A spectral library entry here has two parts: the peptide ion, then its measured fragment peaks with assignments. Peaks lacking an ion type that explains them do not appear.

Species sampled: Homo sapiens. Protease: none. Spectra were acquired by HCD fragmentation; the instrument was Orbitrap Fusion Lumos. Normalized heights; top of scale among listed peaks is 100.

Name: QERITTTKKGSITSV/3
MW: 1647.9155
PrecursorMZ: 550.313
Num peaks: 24
118.086 30 y1
161.092 8 internal-TS-CO
171.077 8 internal-TS-H2O
187.108 16 y2-H2O
189.087 16 internal-TS
205.118 95 y2
306.165 8 y3
544.311 22 parent-H2O+++
606.838 8 b11-H2O++
615.846 11 b11++
628.342 9 b5
663.381 17 b12-H2O++
663.880 21 b12-H2O++ isotope
672.386 43 b12++
691.399 10 y7
713.905 36 b13-H2O++
714.405 43 b13-H2O++ isotope
722.910 100 b13++
729.391 12 b6
757.422 26 b14-H2O++
757.920 36 b14-NH3++
766.426 72 b14++
830.437 14 b7
958.532 15 b8
Assignment confidence: secure

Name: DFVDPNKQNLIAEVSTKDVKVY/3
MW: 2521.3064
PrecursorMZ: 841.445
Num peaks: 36
120.081 32 imm(F)
136.076 16 imm(Y)
182.081 29 y1
201.087 17 internal-AE
235.108 100 a2
263.102 100 b2
281.149 35 y2
340.198 18 internal-PNK
362.171 26 b3
409.245 22 y3
477.197 22 b4
508.314 15 y4
529.749 56 b9++
586.291 61 b10++
642.834 14 b11++
678.354 18 b12++
695.386 32 internal-PNKQNL
816.387 19 b7
926.439 14 b8-H2O
939.518 38 y8
944.438 23 b8
999.498 16 b18-NH3++
1008.013 41 b18++
1008.509 64 b18++ isotope
1023.566 29 y18++
1038.584 19 y9
1039.583 22 y9 isotope
1058.482 99 b9
1081.073 15 y19++
1121.585 31 b20++
1154.554 18 b10-NH3
1167.615 22 y10
1171.571 91 b10
1238.663 71 y11
1284.654 23 b11
1351.740 18 y12
Assignment confidence: secure

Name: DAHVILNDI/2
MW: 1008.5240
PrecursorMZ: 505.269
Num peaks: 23
110.071 8 imm(H)
132.102 35 y1
202.082 5 internal-ND-CO
228.134 5 internal-LN
229.118 6 y2-H2O
230.077 14 internal-ND
237.135 4 internal-HV
247.129 32 y2
306.120 5 b3-H2O
324.130 62 b3
343.161 10 y3-H2O
344.145 4 y3-NH3
361.172 3 y3
395.203 11 a4
423.199 100 b4
439.722 6 b8++
508.288 9 a5
536.283 97 b5
621.371 6 a6
649.367 40 b6
763.410 15 b7
861.410 14 b8-NH3
878.437 39 b8
Assignment confidence: secure

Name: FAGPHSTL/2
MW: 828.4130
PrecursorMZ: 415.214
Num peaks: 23
110.071 5 imm(H)
120.081 100 imm(F)
132.102 4 y1
161.092 1 internal-ST-CO
189.087 2 internal-ST
191.118 35 a2
207.087 2 internal-HS-H2O
207.124 2 internal-PH-CO
219.113 10 b2
225.098 5 internal-HS
235.119 6 internal-PH
292.140 11 internal-GPH
363.178 7 internal-AGPH
379.172 7 internal-GPHS
439.230 5 y4-H2O
457.240 8 y4
536.283 2 y5-H2O
554.294 6 y5
593.303 4 y6-H2O
611.315 19 y6
664.342 5 y7-H2O
680.314 2 b7-H2O
682.352 18 y7
Assignment confidence: secure

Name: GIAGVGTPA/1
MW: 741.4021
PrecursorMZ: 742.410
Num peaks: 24
143.118 9 a2
171.112 6 b2
187.108 75 y2
228.134 6 internal-AGV
242.150 6 b3
270.145 9 y3-H2O
271.176 6 a4
285.155 25 internal-AGVG
288.155 12 y3
299.171 28 b4
315.165 11 internal-GVGT
327.166 38 y4-H2O
370.245 51 a5
398.239 15 b5
426.234 8 y5-H2O
427.266 13 a6
437.250 5 b6-H2O
455.260 9 b6
483.256 10 y6-H2O
528.314 53 a7
538.298 100 b7-H2O
554.292 9 y7-H2O
556.308 17 b7
724.399 22 parent-H2O
Assignment confidence: secure

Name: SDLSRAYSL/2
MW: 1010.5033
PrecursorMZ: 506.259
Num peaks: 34
132.102 34 y1
136.076 16 imm(Y)
175.071 26 a2
201.124 14 y2-H2O
203.066 33 b2
219.134 59 y2
223.108 3 internal-YS-CO
251.103 4 internal-YS
316.150 4 b3
339.682 3 y6-H2O++
357.225 2 internal-LSR
396.225 2 y7-H2O++
405.229 3 y7++
428.263 2 internal-LSRA
431.706 2 b8-H2O++
478.242 2 internal-SRAY
559.284 13 b5
591.326 11 y5-H2O
602.327 8 a6
609.336 14 y5
612.311 3 b6-H2O
630.321 26 b6
678.358 25 y6-H2O
696.368 100 y6
765.390 34 a7
775.372 8 b7-H2O
791.442 8 y7-H2O
793.385 67 b7
809.453 100 y7
852.422 15 a8
862.406 21 b8-H2O
880.417 44 b8
906.470 2 y8-H2O
924.480 18 y8
Assignment confidence: secure